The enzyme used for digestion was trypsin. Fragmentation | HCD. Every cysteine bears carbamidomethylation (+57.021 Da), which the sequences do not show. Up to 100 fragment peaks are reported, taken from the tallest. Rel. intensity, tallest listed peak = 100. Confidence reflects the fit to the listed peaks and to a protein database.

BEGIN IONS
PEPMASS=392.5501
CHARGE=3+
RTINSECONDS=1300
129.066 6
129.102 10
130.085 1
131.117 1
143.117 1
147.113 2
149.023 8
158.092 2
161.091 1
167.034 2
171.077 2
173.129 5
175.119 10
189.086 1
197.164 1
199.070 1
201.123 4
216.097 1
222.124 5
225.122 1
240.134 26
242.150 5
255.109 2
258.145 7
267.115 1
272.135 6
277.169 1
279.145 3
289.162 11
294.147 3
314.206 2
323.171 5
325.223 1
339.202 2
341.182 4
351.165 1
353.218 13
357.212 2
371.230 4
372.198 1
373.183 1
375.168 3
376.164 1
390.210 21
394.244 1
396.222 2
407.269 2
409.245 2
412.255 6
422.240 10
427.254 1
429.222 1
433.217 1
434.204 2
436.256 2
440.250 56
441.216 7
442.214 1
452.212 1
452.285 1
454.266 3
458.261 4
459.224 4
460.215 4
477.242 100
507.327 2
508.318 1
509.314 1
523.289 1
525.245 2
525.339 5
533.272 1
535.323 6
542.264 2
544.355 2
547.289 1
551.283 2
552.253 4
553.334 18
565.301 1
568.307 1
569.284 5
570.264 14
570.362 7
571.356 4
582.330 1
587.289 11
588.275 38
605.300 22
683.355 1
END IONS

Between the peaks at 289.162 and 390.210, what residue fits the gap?
It works out to 101.048, which fits threonine (T) (residue mass 101.048).

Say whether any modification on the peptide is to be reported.
No, none to report.

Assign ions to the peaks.
175.12: y1 +R
289.16: y2 +N
390.21: y3 +T
477.24: y4 +S
605.30: y5 +Q
258.15: b2 +EK
458.26: b4 +TV
158.09: y1-NH3
272.14: y2-NH3
372.20: y3-H2O
373.18: y3-NH3
460.22: y4-NH3
587.29: y5-H2O
588.28: y5-NH3
294.15: y5-H2O++
240.13: b2-H2O
341.18: b3-H2O
440.25: b4-H2O
553.33: b5-H2O
277.17: b5-H2O++
161.09: int. ST-CO
171.08: int. ST-H2O
173.13: int. TV-CO
189.09: int. ST
201.12: int. TV
216.10: int. QS
242.15: int. LQ
314.21: int. TVL

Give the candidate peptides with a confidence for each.
- EKTVLQSTNR: 99%

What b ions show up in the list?
b2 and b4.

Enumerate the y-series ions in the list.
y1, y2, y3, y4 and y5.

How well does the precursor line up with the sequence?
The computed m/z is 392.5508; the error is therefore -1.8 ppm.